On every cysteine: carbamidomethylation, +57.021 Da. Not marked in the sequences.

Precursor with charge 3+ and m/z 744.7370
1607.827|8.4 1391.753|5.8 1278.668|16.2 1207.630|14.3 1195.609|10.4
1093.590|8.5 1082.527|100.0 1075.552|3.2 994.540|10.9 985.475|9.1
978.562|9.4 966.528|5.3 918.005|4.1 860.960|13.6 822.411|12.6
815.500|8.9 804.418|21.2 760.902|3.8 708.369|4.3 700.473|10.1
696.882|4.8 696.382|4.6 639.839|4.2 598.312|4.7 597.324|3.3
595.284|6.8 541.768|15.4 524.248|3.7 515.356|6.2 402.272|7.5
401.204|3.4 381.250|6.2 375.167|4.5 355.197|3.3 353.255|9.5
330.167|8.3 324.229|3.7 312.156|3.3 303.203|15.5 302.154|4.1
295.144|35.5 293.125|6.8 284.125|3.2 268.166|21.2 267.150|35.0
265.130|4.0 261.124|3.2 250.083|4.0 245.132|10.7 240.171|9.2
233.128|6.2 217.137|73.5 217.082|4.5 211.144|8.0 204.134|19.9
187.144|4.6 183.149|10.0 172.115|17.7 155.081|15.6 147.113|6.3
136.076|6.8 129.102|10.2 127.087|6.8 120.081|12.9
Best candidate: MIGPIISELANDYDGKIVVGK
Confidence: confident
Calculated monoisotopic mass: 2231.1872 Da; Precursor mass error: +0.9 ppm; Taxon: Prevotella intermedia; Neutral mass: 2231.189 Da
Marked peaks:
1607.827|8.4[y15] 1391.753|5.8[y13] 1278.668|16.2[y12] 1207.630|14.3[y11] 1195.609|10.4[?]
1093.590|8.5[y10] 1082.527|100.0[?] 1075.552|3.2[?] 994.540|10.9[y19++] 985.475|9.1[?]
978.562|9.4[y9] 966.528|5.3[?] 918.005|4.1[?] 860.960|13.6[y16++] 822.411|12.6[?]
815.500|8.9[y8] 804.418|21.2[y15++] 760.902|3.8[y14++] 708.369|4.3[?] 700.473|10.1[y7]
696.882|4.8[y13++ M+1] 696.382|4.6[y13++] 639.839|4.2[y12++] 598.312|4.7[?] 597.324|3.3[?]
595.284|6.8[?] 541.768|15.4[?] 524.248|3.7[?] 515.356|6.2[y5] 402.272|7.5[y4]
401.204|3.4[int. SELA] 381.250|6.2[int. IGPI] 375.167|4.5[?] 355.197|3.3[?] 353.255|9.5[?]
330.167|8.3[int. ISE] 324.229|3.7[int. PII] 312.156|3.3[int. ISE-H2O] 303.203|15.5[y3] 302.154|4.1[b3]
295.144|35.5[?] 293.125|6.8[?] 284.125|3.2[?] 268.166|21.2[int. IGP] 267.150|35.0[?]
265.130|4.0[?] 261.124|3.2[?] 250.083|4.0[?] 245.132|10.7[b2] 240.171|9.2[?]
233.128|6.2[?] 217.137|73.5[a2] 217.082|4.5[?] 211.144|8.0[?] 204.134|19.9[y2]
187.144|4.6[?] 183.149|10.0[?] 172.115|17.7[?] 155.081|15.6[?] 147.113|6.3[y1]
136.076|6.8[imm(Y)] 129.102|10.2[y1-H2O] 127.087|6.8[?] 120.081|12.9[?]
Probably mixed in: FFIPYNLAYGER, charge 2, m/z 745.38; its peaks: 295.144 = b2 | 524.248 = y4 | 595.284 = y5 | 708.369 = y6 | 822.411 = y7 | 985.475 = y8 | 1082.527 = y9 | 1195.609 = y10

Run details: The sample analysed here came from Prevotella intermedia ATCC 25611 = DSM 20706. The sample: strain: ATCC 25611. Proteins were subjected to digestion with trypsin. The spectra were recorded on Orbitrap Fusion Lumos.